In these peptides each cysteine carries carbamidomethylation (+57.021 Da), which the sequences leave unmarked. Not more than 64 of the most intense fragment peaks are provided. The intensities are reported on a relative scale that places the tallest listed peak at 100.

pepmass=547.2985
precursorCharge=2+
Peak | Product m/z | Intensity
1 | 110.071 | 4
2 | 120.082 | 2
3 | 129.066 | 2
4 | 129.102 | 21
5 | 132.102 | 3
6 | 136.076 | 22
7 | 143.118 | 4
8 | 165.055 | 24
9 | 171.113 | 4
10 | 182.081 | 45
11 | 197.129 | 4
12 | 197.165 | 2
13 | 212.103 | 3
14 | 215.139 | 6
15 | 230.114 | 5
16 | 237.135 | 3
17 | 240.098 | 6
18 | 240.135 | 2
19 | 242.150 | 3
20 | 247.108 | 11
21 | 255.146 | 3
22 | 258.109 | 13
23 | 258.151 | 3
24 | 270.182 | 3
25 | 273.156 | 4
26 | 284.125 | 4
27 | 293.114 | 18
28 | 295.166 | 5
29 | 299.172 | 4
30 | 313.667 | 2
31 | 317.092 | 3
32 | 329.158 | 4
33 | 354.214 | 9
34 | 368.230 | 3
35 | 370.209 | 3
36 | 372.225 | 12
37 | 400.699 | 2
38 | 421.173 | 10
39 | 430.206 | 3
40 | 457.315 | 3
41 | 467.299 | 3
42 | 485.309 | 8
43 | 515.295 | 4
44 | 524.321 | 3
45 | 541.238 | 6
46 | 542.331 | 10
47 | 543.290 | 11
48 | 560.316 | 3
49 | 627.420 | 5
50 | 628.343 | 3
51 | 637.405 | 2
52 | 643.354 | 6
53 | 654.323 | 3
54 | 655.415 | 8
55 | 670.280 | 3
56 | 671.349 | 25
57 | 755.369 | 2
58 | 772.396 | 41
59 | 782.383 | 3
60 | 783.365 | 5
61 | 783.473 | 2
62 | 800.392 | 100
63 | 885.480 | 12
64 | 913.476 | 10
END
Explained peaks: y1 = 182.081, b3 = 273.156, b4 = 372.225, b5 = 485.309, b6 = 542.331, b7 = 655.415, b8 = 783.473, y2-H2O = 293.114, y3-H2O = 421.173, b3-H2O = 255.146, b4-H2O = 354.214, b5-H2O = 467.299, b6-H2O = 524.321, b7-H2O = 637.405, a5 = 457.315, a7 = 627.420, internal-VIG = 270.182, internal-GIQ = 299.172, immonium Y = 136.076
Hits: {"GSKVIGIQEY": "near certain, 99%"}
Formula: C49H80N12O16
Error: +0.8 ppm
Matched intensity: 31%
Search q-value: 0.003
Protein's organism: Caenorhabditis elegans
Neutral mass: 1092.582 Da
Specificity: one end was not made by the enzyme

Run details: Species: Caenorhabditis elegans. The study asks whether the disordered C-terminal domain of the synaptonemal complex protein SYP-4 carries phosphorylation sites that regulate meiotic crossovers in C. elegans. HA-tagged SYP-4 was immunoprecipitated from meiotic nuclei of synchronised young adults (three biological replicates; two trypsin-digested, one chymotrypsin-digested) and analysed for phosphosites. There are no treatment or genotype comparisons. Sample conditions: strain: syp-4::ha(ie29); gfp::cosa-1(meIs8); genotype: HA-tagged SYP-4, GFP-tagged COSA-1; material: meiotic nuclei from germline; time: young adult (48 hours after L1); medium: peptone-enriched nematode growth medium with E. coli OP50; treatment: bait: anti-HA antibody (SYP-4::HA); extract: anti-HA immunoprecipitation, in-gel digestion. Digestion of the proteins employed chymotrypsin.